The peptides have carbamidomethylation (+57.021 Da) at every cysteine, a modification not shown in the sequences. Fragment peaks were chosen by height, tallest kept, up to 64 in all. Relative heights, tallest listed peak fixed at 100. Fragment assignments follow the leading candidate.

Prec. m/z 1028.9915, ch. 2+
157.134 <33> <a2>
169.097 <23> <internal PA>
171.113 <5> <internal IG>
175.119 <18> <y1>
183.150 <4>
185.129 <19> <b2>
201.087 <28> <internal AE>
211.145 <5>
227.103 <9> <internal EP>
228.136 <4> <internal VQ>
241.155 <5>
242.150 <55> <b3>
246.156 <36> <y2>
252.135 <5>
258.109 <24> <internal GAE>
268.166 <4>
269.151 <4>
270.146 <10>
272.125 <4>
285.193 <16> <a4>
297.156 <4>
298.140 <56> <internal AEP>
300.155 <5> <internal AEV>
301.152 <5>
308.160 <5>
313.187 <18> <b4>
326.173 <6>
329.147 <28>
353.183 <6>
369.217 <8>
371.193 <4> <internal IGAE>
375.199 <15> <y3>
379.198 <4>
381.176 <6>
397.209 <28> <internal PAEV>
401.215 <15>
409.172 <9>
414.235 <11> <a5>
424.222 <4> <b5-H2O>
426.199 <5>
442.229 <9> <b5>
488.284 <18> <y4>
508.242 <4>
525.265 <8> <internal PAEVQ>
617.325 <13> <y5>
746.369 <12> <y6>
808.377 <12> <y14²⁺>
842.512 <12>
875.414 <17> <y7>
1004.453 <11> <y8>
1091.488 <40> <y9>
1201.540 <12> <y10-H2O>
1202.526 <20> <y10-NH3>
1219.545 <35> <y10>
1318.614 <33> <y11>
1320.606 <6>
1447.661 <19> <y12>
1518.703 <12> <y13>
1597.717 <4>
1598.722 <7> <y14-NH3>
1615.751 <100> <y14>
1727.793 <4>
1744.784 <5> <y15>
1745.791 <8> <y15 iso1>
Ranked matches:
#1 AIGAEPAEVQSEEEEIEAR (0.99)
Theoretical neutral mass: 2055.9597 Da
Intensity explained: 82%
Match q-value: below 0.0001
Taxon: Felis catus

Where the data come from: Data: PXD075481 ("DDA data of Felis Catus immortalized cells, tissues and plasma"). The sample derives from Felis catus. Sample conditions: material: brain tissue; health: healthy. Digestion enzyme: trypsin. For these measurements the instrument was Q Exactive HF and fragmentation was done by HCD.